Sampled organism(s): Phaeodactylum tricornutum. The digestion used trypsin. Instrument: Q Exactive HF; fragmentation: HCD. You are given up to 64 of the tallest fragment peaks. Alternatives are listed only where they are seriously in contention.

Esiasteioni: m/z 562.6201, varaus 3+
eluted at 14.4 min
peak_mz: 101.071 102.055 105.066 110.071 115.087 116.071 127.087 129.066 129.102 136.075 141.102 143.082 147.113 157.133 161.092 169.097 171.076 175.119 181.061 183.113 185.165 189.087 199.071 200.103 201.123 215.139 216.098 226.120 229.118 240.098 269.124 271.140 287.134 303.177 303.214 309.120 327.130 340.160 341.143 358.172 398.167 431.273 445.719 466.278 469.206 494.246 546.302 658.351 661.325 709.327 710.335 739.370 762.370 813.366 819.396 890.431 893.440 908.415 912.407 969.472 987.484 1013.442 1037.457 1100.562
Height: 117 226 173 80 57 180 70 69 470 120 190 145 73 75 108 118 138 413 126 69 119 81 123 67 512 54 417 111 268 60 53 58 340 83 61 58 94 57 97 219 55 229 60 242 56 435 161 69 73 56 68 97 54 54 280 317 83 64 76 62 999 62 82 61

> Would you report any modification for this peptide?
Negative.

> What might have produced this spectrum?
VESQAAIPAGTDDQKR (confidence 0.99)

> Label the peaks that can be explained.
{"y9": 987.484, "a2": 201.123, "y9²⁺": 494.246, "int. SQ": 216.098, "y1": 175.119, "int. SQA": 287.134, "y8": 890.431, "y7": 819.396, "b2": 229.118, "y3": 431.273, "imm E": 102.055, "int. SQAA": 358.172, "int. PA-CO": 141.102, "y4": 546.302, "int. AA": 143.082, "int. PA": 169.097, "imm Q": 101.071, "int. PAG": 226.120, "y5": 661.325, "int. AG": 129.066, "int. QA": 200.103, "y9-H2O": 969.472, "y2": 303.214, "y10": 1100.562, "y8²⁺": 445.719, "int. QAA": 271.140, "int. AA-CO": 115.087, "y6": 762.370, "int. SQA-H2O": 269.124}

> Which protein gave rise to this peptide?
Uncharacterized protein (PHATRDRAFT_34096, B7FUQ4), residues 99 to 114.